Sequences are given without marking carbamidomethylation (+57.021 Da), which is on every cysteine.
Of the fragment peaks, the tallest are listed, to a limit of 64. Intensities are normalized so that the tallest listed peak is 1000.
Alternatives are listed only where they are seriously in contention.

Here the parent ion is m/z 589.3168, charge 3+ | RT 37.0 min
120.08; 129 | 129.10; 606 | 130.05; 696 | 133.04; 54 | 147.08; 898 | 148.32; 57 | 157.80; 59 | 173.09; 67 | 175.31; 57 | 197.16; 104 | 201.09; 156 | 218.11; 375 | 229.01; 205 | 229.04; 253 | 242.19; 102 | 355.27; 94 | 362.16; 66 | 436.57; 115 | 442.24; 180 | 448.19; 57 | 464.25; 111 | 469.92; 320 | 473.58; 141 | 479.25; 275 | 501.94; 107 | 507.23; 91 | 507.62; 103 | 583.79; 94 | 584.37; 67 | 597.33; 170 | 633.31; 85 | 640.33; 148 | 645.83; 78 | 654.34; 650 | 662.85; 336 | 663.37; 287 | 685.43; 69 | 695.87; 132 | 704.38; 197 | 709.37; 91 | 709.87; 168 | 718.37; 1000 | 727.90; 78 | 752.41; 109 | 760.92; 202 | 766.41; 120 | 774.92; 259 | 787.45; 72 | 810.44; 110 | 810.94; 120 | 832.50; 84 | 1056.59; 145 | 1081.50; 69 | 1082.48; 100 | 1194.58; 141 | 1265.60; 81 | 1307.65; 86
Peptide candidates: {"KLITQTFSHHNQLAQ": "99%"}
Mods: none; Elemental formula: C78H124N24O23; Calculated monoisotopic mass: 1764.9271 Da; Precursor mass error: +0.8 ppm; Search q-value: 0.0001; From protein: Nuclear migration protein nudC (NUDC, Q9Y266); Observed mass: 1764.929 Da; Stretches of unproven order: K1-L2, T4-Q5, S8-H9
Identified fragments:
120.08,Imm-F
130.05,y1-NH3
147.08,y1
201.09,y2-NH3
218.11,y2
242.19,b2
355.27,b3
362.16,SHH internal
584.37,b5
597.33,b10++
645.83,b11-NH3++
654.34,b11++
685.43,b6
709.37,b12-H2O++
709.87,b12-NH3++
718.37,b12++
766.41,b13-NH3++
774.92,b13++
810.44,b14++
810.94,b14++ isotope
832.50,b7
1056.59,b9
1081.50,y9

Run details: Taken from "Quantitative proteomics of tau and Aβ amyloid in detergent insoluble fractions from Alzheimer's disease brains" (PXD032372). organism=Homo sapiens. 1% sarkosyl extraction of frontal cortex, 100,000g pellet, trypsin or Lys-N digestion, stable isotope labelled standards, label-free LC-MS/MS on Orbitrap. Conditions of this sample: material: frontal cortex; clinical group: Alzheimer's disease. Proteins were digested with Lys-N. Precursors were fragmented using HCD; instrument: Orbitrap Eclipse.